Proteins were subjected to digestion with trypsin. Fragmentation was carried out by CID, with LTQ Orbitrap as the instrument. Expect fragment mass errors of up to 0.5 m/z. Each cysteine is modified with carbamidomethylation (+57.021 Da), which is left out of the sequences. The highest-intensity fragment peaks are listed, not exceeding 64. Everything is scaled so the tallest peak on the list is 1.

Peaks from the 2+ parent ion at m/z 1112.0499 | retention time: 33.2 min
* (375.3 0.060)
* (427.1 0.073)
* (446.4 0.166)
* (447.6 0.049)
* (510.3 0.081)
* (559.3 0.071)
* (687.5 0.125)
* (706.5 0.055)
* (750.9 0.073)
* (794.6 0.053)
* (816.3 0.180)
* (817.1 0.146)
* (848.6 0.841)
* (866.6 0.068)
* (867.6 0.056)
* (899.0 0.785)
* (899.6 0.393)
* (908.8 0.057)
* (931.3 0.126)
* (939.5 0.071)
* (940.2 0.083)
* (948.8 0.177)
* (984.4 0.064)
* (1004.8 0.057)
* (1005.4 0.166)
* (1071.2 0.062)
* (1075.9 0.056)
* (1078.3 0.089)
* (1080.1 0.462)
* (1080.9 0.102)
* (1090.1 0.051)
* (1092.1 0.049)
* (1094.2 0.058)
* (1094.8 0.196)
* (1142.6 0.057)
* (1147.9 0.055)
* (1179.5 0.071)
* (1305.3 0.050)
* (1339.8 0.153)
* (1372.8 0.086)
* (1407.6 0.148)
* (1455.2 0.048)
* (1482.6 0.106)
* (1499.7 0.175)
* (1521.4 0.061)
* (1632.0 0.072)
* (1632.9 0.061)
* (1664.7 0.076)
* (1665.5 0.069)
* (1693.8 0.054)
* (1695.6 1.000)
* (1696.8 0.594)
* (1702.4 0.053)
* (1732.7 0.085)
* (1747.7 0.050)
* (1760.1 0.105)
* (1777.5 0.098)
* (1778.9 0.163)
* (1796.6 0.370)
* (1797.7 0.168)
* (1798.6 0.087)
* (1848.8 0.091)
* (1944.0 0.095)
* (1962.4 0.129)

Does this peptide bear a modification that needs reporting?
Yes - oxidation on M11.

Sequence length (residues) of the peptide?
A total of 19 residues.

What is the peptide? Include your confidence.
#1 LTLVTPVCCTM[+15.9949]DEQIAISR (99%)

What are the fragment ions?
375.3 y3, 427.1 b4, 446.4 y4, 510.3 b5-H2O, 559.3 y5, 687.5 y6, 706.5 b7-H2O, 816.3 y7, 848.6 y14^2, 866.6 b8-H2O, 899.0 y15^2, 931.3 y8, 939.5 y16-H2O^2, 948.8 y16^2, 1005.4 y17^2, 1078.3 y9, 1179.5 y10, 1339.8 y11, 1407.6 b12, 1482.6 y12-NH3, 1499.7 y12, 1664.7 b14, 1665.5 b14 M+1, 1695.6 y14, 1796.6 y15, 1797.7 y15 M+1, 1848.8 b16, 1944.0 b17-H2O

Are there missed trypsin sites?
Missed sites: 0.

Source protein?
protein-synthesizing GTPase (Tb11.01.4830, Q382L1), residues 436 to 454.

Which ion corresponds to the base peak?
The identity of the m/z 1695.6 peak is y14: the last 14 residues (PVCCTMDEQIAISR), charge 1+.